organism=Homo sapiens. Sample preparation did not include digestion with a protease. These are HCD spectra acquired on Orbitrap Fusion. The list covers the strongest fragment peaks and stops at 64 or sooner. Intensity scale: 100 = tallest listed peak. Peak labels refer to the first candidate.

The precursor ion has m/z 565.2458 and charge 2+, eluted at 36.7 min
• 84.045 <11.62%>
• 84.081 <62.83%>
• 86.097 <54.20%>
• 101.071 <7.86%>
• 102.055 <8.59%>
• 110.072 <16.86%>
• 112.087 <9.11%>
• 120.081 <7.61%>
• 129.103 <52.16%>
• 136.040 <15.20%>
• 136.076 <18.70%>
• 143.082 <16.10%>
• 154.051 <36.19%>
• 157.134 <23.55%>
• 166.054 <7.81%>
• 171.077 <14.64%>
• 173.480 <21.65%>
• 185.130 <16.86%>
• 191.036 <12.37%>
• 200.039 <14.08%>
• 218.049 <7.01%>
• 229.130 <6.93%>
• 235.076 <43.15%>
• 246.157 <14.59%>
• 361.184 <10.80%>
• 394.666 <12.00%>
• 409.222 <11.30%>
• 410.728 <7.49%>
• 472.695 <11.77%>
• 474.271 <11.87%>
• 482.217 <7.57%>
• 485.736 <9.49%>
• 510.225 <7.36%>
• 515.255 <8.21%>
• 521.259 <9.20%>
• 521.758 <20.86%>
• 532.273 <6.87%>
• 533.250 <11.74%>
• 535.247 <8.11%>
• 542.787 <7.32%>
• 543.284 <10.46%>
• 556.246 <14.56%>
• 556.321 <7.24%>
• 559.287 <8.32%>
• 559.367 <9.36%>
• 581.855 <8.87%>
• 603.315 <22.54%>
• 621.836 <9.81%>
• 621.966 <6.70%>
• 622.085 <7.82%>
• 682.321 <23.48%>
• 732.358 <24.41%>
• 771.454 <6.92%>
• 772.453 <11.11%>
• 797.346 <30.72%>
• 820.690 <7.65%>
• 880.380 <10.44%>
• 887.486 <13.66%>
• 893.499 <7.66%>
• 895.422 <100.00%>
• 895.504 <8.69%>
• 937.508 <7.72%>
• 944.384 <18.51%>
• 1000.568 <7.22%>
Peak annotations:
84.045	Imm-E-18
86.097	Imm-L/I
102.055	Imm-E
112.087	Imm-R-17
136.076	Imm-Y
171.077	b2-64
229.130	y2-17
235.076	b2
246.157	y2
361.184	y3
474.271	y4
533.250	parent-64^2
535.247	internal YEEL
556.246	parent-18^2
603.315	y5
732.358	y6
895.422	y7
Plausible peptides:
* SM(+15.99)YEELDRA [high, 99%]
Elemental formula: C46H72N12O19S
Error: +1.2 ppm
Intensity explained: 37%
Cleavages seen: 6 of 8
Source protein: Jerky protein homolog-like (JRKL, Q9Y4A0)
Position in protein: 74-82
Protein's organism: Homo sapiens
Precursor neutral mass: 1128.477 Da
Order not shown by the fragments: S1-M2, R8-A9